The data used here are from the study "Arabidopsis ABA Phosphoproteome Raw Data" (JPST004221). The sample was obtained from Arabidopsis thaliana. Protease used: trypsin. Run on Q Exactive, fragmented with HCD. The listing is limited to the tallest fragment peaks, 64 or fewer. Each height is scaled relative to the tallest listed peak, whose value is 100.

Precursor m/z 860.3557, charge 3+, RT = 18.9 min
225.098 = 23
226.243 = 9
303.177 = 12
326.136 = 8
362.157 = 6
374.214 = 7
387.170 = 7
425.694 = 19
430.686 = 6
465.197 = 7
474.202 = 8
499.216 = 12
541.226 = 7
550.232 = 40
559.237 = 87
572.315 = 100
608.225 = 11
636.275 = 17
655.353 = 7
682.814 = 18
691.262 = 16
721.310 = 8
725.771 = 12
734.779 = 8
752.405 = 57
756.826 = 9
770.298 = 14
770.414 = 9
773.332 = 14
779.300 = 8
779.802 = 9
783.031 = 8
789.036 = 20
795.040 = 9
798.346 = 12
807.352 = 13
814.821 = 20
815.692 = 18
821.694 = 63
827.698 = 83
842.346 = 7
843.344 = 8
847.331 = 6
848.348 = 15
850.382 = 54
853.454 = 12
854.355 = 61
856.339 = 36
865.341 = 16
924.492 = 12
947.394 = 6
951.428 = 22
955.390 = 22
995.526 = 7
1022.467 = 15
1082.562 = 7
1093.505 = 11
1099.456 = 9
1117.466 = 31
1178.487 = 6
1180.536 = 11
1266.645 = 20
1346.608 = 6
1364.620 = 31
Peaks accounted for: y3 303.177, y4 374.214, y6 572.315, y8 850.382, y8++ 425.694, y9 951.428, y10 1022.467, y11 1093.505, y12 1180.536, y14 1364.620, y14++ 682.814, b2 225.098, b3 362.157, b4 499.216, b5 636.275, b6 773.332, b6++ 387.170, b7++ 430.686, b8 947.394, b8++ 474.202, b10++ 608.225, b14++ 779.300, b15++ 814.821, b16++ 865.341, y7-H3PO4 655.353, y8-H3PO4 752.405, y9-H3PO4 853.454, y10-H3PO4 924.492, y11-H3PO4 995.526, y12-H3PO4 1082.562, y14-H3PO4 1266.645, y14-H2O 1346.608, b8-H2O++ 465.197, b10-H3PO4 1117.466, b10-H3PO4++ 559.237, b12-H2O++ 691.262, b13-H2O++ 734.779, b14-H2O++ 770.298, b16-H2O++ 856.339, b18-H3PO4++ 955.390, prec-H3PO4+++ 827.698, prec-H2O+++ 854.355, b14++ iso1 779.802
Proposed peptides:
1. HSHHHHSSST(+79.97)PSSAATPT(+79.97)PTAGAR: tentative
2. HSHHHHSSS(+79.97)TPSSAATPT(+79.97)PTAGAR: doubtful
3. HSHHHHSS(+79.97)STPSSAATPT(+79.97)PTAGAR: doubtful
Observed mass: 2578.045 Da